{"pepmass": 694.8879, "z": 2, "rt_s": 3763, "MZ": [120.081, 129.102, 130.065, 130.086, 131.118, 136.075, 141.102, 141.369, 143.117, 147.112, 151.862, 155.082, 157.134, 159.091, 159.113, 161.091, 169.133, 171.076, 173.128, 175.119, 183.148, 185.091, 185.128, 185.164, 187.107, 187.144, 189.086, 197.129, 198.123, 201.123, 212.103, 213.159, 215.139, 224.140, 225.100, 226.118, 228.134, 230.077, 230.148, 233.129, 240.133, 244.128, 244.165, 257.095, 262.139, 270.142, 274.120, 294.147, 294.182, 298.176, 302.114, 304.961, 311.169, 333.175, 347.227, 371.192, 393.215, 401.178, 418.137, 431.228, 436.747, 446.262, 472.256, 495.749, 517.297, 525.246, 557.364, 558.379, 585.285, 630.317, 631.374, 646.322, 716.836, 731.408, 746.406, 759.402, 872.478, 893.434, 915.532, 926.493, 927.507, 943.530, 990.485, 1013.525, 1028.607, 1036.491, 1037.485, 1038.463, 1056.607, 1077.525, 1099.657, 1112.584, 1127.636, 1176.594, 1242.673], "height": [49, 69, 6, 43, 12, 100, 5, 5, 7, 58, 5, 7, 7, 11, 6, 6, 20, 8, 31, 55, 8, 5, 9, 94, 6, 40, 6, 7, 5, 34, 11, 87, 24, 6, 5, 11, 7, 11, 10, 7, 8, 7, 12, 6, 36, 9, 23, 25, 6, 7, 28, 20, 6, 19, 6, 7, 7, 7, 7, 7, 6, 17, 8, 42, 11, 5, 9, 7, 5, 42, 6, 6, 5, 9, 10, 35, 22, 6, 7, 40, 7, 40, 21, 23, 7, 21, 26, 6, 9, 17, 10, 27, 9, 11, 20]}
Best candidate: RDISSSLIALADK
Assignment confidence: 99%
Modifications: none | Cleavages seen: 8 of 12 | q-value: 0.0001 | Stretches of unproven order: R1-S4
Identified fragments:
y1-H2O 129.102
y1-NH3 130.086
y1 147.112
y2-H2O 244.128
y2 262.139
y3 333.175
b7-H2O^2+ 371.192
b8^2+ 436.747
y4 446.262
b4 472.256
y5 517.297
b6 646.322
a7 731.408
b7 759.402
b8 872.478
a9 915.532
b9-NH3 926.493
b9 943.530
a10 1028.607
b10 1056.607
y11-H2O 1099.657
b11 1127.636
b12 1242.673

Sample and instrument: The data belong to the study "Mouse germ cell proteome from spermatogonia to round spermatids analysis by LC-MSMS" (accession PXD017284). Sample source (organism): Mus musculus. Conditions of this sample: material: male germ cells; fraction: fraction 3. Proteolysis: trypsin. Spectra were acquired by HCD fragmentation; the instrument was Q Exactive HF.